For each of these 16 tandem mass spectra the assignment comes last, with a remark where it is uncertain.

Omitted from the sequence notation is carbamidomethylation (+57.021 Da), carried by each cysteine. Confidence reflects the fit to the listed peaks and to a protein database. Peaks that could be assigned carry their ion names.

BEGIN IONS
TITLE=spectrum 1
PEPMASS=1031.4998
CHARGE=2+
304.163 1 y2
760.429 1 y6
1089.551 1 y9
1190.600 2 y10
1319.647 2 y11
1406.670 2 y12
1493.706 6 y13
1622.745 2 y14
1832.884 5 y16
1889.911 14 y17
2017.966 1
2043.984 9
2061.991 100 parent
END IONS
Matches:
  TAGPLESSETEEASQLKER (confidence 99%)

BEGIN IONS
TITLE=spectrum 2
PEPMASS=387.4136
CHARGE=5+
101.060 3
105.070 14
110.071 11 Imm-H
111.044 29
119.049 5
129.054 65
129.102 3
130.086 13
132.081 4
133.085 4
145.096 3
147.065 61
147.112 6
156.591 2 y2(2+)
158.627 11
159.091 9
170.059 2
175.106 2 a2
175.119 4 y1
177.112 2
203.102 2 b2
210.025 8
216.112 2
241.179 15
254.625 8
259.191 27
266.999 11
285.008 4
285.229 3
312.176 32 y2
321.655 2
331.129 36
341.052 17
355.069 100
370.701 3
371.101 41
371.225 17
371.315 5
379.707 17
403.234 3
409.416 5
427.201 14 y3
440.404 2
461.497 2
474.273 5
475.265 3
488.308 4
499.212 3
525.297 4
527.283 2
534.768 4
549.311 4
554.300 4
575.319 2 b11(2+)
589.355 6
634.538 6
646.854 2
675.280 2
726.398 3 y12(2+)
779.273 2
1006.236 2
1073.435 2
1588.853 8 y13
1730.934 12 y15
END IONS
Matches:
  TTAAHGLELRVPFLDHR (confidence 90%)

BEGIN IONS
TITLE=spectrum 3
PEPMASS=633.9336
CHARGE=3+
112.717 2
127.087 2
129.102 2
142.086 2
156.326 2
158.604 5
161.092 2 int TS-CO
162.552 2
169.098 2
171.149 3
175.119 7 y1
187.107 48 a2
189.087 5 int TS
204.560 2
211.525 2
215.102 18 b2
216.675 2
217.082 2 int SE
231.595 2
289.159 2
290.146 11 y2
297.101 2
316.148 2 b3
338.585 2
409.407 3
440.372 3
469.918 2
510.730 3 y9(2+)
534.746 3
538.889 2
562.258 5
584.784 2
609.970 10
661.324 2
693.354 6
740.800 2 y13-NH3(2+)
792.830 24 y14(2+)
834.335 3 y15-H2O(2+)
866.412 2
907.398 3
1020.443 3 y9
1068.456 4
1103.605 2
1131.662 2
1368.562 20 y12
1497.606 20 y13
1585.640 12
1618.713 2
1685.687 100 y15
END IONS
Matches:
  DVTSETSCPTKDSSDDR (confidence 90%)

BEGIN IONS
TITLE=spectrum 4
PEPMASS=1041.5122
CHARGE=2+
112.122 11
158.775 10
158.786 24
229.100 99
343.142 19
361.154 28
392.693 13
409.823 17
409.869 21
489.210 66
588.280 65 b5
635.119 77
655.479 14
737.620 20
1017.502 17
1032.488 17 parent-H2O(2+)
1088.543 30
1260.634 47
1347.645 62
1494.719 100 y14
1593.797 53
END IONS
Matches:
  CEGLKIGDTASFEVSLEAR (confidence 60%)

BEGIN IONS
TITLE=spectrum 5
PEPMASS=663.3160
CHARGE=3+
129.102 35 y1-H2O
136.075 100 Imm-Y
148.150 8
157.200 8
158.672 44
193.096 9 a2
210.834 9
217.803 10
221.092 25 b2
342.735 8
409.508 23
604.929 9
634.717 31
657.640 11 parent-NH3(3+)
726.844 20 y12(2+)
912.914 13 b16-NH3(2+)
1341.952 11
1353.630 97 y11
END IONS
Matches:
  YGSDIVPFSKVDEEQM[Oxidation]K (confidence 60%)

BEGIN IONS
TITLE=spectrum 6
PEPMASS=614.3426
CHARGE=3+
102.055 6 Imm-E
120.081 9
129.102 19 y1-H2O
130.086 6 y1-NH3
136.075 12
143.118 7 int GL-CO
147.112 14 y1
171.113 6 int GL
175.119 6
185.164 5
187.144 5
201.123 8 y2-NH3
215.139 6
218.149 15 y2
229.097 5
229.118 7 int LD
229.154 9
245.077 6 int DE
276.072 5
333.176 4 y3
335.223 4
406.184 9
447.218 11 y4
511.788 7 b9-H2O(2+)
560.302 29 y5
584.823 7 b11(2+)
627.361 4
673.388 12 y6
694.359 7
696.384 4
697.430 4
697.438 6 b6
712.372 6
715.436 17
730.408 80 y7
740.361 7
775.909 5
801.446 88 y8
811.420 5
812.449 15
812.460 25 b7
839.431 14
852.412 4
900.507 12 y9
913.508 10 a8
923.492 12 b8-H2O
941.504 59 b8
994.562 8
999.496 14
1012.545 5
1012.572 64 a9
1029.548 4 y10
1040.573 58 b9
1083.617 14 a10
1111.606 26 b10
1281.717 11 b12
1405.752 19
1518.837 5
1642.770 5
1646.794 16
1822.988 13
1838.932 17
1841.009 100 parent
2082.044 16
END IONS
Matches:
  IRKEGLDEVAGIINDAK (confidence 99%)

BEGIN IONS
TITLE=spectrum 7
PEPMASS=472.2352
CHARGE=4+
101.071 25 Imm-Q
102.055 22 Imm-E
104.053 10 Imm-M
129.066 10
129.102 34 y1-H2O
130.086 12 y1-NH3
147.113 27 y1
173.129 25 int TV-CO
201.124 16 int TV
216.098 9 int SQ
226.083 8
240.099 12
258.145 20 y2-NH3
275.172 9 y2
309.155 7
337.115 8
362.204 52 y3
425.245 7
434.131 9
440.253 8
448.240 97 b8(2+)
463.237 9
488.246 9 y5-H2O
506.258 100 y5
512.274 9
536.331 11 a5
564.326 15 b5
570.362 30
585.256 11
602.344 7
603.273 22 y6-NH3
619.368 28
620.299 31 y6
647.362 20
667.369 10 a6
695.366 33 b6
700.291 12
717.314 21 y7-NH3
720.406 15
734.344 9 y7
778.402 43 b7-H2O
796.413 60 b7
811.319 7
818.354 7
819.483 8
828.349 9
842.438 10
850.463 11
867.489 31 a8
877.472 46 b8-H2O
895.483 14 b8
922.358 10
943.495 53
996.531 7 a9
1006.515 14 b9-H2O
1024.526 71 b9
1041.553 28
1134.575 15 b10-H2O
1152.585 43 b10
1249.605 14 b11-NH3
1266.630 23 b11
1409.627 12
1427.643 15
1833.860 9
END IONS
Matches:
  AKHNLMTVEQNNGSSQK (confidence 99%)

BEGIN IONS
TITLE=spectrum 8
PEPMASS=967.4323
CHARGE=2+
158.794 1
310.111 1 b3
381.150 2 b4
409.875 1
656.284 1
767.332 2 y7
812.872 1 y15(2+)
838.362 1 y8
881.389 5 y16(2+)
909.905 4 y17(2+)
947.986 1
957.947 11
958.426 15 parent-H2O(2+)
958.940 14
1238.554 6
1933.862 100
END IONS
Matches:
  DGHATDEEKLASTSCGQK (confidence 90%)

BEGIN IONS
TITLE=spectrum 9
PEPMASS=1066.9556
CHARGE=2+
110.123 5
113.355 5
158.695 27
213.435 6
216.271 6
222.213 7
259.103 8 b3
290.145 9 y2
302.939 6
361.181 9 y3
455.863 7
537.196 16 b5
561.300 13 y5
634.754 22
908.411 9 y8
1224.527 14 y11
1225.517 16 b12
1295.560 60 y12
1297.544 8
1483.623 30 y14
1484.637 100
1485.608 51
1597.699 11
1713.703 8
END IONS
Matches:
  NGSYDIGMACGVESMSLADR (confidence 90%)

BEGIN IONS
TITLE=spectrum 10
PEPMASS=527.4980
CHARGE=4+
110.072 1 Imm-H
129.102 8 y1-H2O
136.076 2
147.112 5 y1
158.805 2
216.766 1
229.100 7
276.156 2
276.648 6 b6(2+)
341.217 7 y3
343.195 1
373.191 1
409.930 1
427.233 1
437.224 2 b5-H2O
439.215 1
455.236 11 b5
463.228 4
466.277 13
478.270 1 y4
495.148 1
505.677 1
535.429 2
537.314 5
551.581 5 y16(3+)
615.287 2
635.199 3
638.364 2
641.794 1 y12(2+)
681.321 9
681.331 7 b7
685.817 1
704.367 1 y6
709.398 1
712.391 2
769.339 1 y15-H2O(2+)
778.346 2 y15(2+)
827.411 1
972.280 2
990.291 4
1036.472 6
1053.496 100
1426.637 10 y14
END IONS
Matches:
  GRGPSPEGSSSTESSPEHPPK (confidence 90%)

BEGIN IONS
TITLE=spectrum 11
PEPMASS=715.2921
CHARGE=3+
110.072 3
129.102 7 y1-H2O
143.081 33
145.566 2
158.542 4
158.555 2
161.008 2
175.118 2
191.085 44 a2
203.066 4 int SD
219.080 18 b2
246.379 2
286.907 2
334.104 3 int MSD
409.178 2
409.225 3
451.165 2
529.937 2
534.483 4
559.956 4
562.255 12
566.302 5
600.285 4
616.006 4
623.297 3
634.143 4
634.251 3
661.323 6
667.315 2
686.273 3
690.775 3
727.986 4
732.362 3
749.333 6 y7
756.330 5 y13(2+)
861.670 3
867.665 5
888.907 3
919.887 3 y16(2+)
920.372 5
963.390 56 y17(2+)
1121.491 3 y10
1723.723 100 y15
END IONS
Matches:
  SMSDPDQDFDKEPDSDSTK (confidence 90%)

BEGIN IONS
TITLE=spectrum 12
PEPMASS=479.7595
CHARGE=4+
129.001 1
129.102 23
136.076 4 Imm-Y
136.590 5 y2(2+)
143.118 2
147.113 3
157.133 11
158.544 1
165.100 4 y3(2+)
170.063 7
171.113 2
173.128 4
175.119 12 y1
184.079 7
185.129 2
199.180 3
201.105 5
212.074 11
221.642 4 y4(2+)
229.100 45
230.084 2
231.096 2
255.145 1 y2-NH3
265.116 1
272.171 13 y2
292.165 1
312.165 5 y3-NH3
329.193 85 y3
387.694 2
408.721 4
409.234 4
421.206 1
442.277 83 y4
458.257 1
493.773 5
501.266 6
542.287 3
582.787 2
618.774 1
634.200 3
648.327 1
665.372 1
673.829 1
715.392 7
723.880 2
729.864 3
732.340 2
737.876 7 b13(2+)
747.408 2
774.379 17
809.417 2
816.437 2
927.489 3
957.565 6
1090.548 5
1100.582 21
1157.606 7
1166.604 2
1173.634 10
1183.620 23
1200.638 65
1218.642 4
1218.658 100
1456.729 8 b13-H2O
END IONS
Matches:
  VMYPVESVAWRGVLGPR (confidence 90%)

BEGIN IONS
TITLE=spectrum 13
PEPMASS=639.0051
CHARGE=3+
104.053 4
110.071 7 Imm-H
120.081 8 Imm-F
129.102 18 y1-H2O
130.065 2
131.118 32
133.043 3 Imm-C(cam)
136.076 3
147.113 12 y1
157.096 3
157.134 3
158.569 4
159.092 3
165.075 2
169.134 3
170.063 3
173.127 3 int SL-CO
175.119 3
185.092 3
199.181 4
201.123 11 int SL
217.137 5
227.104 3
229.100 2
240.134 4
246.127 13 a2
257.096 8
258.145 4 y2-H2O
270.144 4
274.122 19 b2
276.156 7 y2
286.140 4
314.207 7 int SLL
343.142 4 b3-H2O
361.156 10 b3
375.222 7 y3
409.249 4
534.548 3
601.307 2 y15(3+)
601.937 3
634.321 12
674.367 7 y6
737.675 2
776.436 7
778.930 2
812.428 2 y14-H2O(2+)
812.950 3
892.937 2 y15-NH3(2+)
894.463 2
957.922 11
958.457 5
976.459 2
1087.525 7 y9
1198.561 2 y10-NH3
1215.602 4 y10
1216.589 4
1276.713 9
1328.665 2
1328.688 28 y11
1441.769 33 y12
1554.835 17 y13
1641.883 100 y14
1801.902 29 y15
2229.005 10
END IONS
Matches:
  LCSLLLQEHFGEIVEK (confidence 99%)

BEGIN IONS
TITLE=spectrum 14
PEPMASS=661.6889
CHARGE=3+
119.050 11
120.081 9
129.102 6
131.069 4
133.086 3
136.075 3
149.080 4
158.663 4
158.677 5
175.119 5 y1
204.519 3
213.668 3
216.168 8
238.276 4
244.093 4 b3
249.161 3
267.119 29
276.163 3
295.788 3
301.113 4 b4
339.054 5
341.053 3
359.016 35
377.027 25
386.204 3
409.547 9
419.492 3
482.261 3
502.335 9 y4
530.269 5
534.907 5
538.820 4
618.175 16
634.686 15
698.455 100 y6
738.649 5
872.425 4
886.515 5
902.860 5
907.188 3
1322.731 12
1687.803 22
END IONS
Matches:
  DGAGLGLSGGSPGASTPVLLTR (confidence 90%)

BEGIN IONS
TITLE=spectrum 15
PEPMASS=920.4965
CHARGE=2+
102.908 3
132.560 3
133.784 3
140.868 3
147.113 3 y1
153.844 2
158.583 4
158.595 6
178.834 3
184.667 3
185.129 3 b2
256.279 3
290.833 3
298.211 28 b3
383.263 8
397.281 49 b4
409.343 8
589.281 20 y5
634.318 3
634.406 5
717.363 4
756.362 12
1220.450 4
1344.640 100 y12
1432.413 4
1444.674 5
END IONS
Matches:
  ALIVVPCAEGKIPEESK (confidence 90%)

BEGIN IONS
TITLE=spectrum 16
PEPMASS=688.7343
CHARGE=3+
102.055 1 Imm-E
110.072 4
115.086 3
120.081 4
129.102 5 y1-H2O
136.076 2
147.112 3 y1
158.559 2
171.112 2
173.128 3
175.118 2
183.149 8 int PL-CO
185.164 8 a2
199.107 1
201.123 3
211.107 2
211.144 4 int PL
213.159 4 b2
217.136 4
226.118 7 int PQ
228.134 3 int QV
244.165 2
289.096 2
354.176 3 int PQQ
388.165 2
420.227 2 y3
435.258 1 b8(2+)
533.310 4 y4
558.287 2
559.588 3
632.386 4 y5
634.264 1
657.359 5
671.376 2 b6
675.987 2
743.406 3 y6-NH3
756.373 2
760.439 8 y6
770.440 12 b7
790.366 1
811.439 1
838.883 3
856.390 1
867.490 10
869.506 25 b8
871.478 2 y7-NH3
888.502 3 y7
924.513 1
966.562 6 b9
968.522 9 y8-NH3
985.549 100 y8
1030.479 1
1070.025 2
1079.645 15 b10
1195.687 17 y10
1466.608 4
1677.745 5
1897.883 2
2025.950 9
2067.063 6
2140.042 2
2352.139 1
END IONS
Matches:
  LVSNKEVVPLPQQVLCLK (confidence 99%)

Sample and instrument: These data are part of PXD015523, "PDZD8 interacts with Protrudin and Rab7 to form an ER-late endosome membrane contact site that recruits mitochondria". The sample analysed here came from Homo sapiens. The peptides come from proteins digested with trypsin. Mass spectrometer: Q Exactive Plus. Fragment peaks have been charge-reduced to 1+ wherever their charge could be determined.